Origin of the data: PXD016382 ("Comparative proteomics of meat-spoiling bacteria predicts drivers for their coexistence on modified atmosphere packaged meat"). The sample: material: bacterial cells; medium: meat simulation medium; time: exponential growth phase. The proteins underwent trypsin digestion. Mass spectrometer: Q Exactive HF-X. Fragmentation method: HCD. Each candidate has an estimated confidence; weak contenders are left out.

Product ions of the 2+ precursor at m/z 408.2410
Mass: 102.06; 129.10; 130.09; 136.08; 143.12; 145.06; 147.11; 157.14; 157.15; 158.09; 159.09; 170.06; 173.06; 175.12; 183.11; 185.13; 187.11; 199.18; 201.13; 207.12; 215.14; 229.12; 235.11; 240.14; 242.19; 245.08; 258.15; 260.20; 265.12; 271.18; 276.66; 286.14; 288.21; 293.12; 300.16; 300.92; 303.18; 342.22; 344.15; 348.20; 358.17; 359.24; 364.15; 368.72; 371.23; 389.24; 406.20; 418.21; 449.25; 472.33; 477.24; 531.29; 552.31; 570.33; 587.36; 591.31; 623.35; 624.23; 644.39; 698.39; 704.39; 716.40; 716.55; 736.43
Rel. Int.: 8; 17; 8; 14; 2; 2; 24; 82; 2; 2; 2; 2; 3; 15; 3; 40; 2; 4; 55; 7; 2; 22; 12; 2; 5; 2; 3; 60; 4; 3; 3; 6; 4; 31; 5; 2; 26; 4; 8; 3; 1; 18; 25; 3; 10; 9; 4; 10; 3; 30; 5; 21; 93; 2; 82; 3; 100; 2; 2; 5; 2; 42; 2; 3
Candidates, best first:
* VEDIAIR [confident]
Modifications: none | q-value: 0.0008 | From protein: Lipid II isoglutaminyl synthase (glutamine-hydrolyzing) subunit MurT (murT, A0A5F0MXP9) | Neutral mass: 814.467 Da
Assigned peaks:
m/z 175.12: y1+
m/z 288.21: y2+
m/z 359.24: y3+
m/z 472.33: y4+
m/z 587.36: y5+
m/z 716.40: y6+
m/z 229.12: b2+
m/z 344.15: b3+
m/z 158.09: y1-NH3+
m/z 271.18: y2-NH3+
m/z 342.22: y3-NH3+
m/z 570.33: y5-NH3+
m/z 698.39: y6-H2O+
m/z 623.35: b6-H2O+
m/z 201.13: a2+
m/z 157.14: int(IA-CO)
m/z 185.13: int(IA)
m/z 245.08: int(ED)
m/z 300.16: int(DIA)
m/z 358.17: int(EDI)
m/z 102.06: immonium E